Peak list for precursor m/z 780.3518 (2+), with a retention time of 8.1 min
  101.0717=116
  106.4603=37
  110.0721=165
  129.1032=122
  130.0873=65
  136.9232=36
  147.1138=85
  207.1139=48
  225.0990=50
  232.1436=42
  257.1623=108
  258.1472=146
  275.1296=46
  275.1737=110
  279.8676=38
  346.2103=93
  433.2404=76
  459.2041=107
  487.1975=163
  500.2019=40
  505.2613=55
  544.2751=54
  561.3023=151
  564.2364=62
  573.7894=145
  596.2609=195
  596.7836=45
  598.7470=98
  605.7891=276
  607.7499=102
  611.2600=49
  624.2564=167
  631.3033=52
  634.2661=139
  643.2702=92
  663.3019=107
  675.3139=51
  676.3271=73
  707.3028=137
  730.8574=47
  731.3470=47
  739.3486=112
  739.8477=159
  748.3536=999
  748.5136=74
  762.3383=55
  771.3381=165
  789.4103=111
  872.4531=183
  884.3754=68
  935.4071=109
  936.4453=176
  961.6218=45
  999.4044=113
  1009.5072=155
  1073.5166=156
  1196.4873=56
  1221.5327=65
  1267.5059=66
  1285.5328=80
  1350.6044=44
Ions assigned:
Imm-Q	101.0717
Imm-H	110.0721
y1-18	129.1032
y1-17	130.0873
y1	147.1138
a2	207.1139
y2-18	257.1623
y2-17	258.1472
y2	275.1737
y3	346.2103
y4	433.2404
a4	459.2041
b4	487.1975
b8^2	500.2019
y5-17	544.2751
y5	561.3023
b9^2	564.2364
y10-64^2	573.7894
a5	596.2609
y10-18^2	596.7836
b10-18^2	598.7470
y10^2	605.7891
b10^2	607.7499
b5	624.2564
y11-64^2	631.3033
b11-18^2	634.2661
b11^2	643.2702
y11^2	663.3019
y6	676.3271
b12^2	707.3028
parent-64^2	748.3536
parent-18^2	771.3381
y7	789.4103
y8-64	872.4531
b7	884.3754
b8-64	935.4071
y8	936.4453
b8	999.4044
y9-64	1009.5072
y9	1073.5166
b10-18	1196.4873
b11-64	1221.5327
b11	1285.5328
Potential peptides: {"AYDHHM(ox)LDQSAQK": "99%"}
Mods: oxidation on M6
Molecular formula: C65H98N20O23S
Monoisotopic mass: 1558.6834 Da
Error: +3.6 ppm
Share of listed intensity explained: 85%
Bonds covered: 11 of 12
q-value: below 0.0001
Order not fixed by the main ion series: A1-Y2

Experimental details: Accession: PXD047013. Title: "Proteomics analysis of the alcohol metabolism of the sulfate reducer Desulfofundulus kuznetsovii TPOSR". Species of origin: Desulfofundulus sp. TPOSR. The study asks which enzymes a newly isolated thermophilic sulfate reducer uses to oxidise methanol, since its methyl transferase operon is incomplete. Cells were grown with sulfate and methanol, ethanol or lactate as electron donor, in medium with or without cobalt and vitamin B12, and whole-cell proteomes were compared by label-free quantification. Sample conditions: strain: TPOSR (DSM 110707); genome: GCF_011393055.1; material: cells; treatment: lactate (20 mM) as electron donor; time: mid-exponential phase. Enzyme: trypsin. Precursors were fragmented using HCD; instrument: Orbitrap Exploris 480.